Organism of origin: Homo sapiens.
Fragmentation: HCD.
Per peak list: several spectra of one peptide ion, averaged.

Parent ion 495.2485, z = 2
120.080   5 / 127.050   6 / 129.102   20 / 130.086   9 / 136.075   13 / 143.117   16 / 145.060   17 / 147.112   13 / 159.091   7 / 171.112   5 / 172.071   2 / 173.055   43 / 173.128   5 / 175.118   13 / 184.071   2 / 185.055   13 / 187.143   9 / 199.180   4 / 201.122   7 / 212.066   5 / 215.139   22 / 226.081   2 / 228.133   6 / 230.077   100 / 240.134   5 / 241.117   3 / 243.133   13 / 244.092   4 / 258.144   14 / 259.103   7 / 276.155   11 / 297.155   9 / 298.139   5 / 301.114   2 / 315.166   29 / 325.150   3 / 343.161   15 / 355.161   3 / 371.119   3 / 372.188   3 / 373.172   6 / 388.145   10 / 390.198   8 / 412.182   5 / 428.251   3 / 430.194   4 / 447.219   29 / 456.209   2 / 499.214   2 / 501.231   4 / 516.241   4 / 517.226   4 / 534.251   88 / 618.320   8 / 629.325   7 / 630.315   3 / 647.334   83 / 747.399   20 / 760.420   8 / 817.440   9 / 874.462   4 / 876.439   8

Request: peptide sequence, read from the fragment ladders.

The precursor at m/z 495.2485, charge 2+, has a neutral mass of 988.482 Da.

y ions read from the C-terminal end; the starting point is water plus a proton (19.018):
y1 147.112: +128.094 = K
y2 276.155: +129.043 = E
y3 390.198: +114.043 = N
y4 447.219: +57.021 = G
y5 534.251: +87.032 = S
y6 647.334: +113.083 = L/I
y7 760.420: +113.086 = L/I
y8 817.440: +57.020 = G
y9 874.462: +57.022 = G
Last y ion to whole peptide (MH+): 115.03 = D

b ladder as read from the N-terminus, with a proton (1.007) as the base:
b2 173.055: +172.048 = a gap that fits D + G (order open)
b3 230.077: +57.022 = G
b4 343.161: +113.084 = L/I

Peptide: DGGLLSGNEK | calculated mass: 988.483 Da. The mass differences alone cannot distinguish L from I.

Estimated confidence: confident, 99%
Fragment annotation:
230.077  b3
534.251  y5
647.334  y6
173.055  b2
447.219  y4
315.166  y6-H2O++
129.102  y1-H2O
145.060  a2
143.117  internal-GL-CO
343.161  b4
258.144  y2-H2O
147.112  y1
276.155  y2
388.145  internal-SGNE
817.440  y8
130.086  y1-NH3
390.198  y3
760.420  y7
629.325  y6-H2O
259.103  internal-SGN
201.122  internal-LS
373.172  y3-NH3
228.133  internal-GGL
173.128  internal-LS-CO
212.066  b3-H2O
171.112  internal-GL
244.092  internal-NE
517.226  y5-NH3
516.241  y5-H2O
430.194  y4-NH3
874.462  y9
630.315  y6-NH3
325.150  b4-H2O
372.188  y3-H2O
172.071  internal-GN
301.114  internal-GNE
226.081  internal-NE-H2O